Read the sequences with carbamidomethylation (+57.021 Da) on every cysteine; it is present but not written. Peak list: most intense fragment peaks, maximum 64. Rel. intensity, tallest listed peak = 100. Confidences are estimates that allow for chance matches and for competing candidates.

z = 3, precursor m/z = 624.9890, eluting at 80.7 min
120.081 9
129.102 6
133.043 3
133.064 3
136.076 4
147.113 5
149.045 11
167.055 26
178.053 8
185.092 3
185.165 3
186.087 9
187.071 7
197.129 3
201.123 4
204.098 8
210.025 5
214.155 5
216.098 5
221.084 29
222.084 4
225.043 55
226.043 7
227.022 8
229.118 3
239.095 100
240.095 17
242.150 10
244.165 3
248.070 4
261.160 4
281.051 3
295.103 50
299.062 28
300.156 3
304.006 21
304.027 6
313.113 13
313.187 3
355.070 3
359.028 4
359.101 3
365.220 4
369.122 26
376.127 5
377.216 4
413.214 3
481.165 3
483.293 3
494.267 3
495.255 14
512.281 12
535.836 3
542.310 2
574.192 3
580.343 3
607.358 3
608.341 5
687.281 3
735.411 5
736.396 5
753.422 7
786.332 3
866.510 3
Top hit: QIGNVLQIVESCSQLQG (probable, 90%)
Chemical formula: C78H133N23O28S
Calculated mass: 1871.9411 Da
Matched intensity: 17%
Cleavages seen: 6 of 16
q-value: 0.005
Protein match: Transducin-like enhancer protein 6 (TLE6, Q9H808)
Protein positions: 74-90
Organism: Homo sapiens
Precursor neutral mass: 1871.945 Da
Order not shown by the fragments: Q1-I2, G3-N4, L6-Q7, V9-L15, Q16-G17
Labelled peaks: {"133.043": "immonium C(cam)", "186.087": "y2-H2O", "187.071": "y2-NH3", "204.098": "y2", "214.155": "a2", "242.150": "b2", "300.156": "y3-NH3", "413.214": "b4", "494.267": "b5-H2O", "495.255": "b5-NH3", "512.281": "b5", "607.358": "b6-H2O", "608.341": "b6-NH3", "735.411": "b7-H2O", "736.396": "b7-NH3", "753.422": "b7", "866.510": "b8"}

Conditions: The sample comes from Homo sapiens. Conditions of this sample: material: oocyte (single cell); time: germinal vesicle stage; treatment: none (immature). The enzyme used for digestion was trypsin. Fragmentation: HCD; instrument: Q Exactive HF.